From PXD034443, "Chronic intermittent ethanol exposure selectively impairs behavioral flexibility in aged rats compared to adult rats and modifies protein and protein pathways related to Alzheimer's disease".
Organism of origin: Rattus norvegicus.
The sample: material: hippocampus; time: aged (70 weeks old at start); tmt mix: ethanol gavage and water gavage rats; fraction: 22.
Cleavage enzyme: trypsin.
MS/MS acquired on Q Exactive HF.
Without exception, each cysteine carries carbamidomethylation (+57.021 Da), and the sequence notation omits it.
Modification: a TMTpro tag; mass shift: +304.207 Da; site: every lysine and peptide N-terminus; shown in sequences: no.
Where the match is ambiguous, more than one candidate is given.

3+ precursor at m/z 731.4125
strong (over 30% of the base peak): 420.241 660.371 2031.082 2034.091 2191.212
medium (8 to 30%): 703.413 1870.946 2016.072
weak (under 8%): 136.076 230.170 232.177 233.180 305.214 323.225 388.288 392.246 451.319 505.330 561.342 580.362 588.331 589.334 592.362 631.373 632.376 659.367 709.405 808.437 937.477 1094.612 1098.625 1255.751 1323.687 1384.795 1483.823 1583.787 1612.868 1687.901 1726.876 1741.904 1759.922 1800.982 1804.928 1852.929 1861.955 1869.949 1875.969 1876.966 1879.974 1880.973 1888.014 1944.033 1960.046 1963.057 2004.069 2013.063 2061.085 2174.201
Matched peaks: y1 451.32, y2 580.36, y3 709.41, y5 1255.75, y6 1384.80, y9 1687.90, y10 1800.98, b1 392.25, b2 505.33, b3 592.36, b5 808.44, b6 937.48, b8 1483.82, b9 1612.87, b10 1741.90, whole tag 305.21
Leading candidate: SLSSEENKEEK (90%)
Modifications: only the fixed ones
Calculated mass: 2191.2154 Da
Precursor mass error: +0.1 ppm
Share of listed intensity explained: 8%
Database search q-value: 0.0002